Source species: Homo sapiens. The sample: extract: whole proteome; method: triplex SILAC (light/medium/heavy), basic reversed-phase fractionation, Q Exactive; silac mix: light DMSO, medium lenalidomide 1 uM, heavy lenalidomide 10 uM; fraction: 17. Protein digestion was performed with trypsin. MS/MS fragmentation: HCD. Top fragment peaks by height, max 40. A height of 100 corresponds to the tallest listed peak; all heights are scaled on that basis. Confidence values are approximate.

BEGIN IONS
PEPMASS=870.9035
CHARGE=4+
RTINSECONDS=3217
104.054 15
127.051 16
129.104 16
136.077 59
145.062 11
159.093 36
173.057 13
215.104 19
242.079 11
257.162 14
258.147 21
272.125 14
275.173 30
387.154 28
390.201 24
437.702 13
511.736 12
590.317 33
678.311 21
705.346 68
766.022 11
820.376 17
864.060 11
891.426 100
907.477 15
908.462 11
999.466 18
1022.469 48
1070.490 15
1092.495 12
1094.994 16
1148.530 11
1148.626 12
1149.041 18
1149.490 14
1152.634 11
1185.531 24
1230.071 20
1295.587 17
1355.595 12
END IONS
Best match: GDVDVNMEDKKDEHKQQGELYMWDSIDQK (90%)
Formula: C147H226N40O54S2 | Calculated monoisotopic mass: 3479.5609 Da | Mass error: +6.9 ppm | Intensity explained: 81% | From protein: 1-phosphatidylinositol 4,5-bisphosphate phosphodiesterase gamma-2 (PLCG2, P16885) | Protein's organism: Homo sapiens | Observed mass: 3479.585 Da | Order taken from the database: G1-D2, V5-L20, S25-I26, Q28-K29
Fragment assignments:
104.054: imm. M
129.104: y1-H2O
136.077: imm. Y
145.062: a2
159.093: imm. W
173.057: b2
215.104: internal-DV
257.162: y2-H2O
258.147: y2-NH3
272.125: b3
275.173: y2
387.154: b4
390.201: y3
437.702: y7-NH3 2+
511.736: y8 2+
590.317: y5
705.346: y6
766.022: b20 3+
820.376: b21 3+
864.060: b22 3+
891.426: y7
1022.469: y8
1070.490: y26 3+
1148.530: b20 2+
1149.041: b20 2+ isotope
1185.531: y9
1230.071: b21 2+
1295.587: b22 2+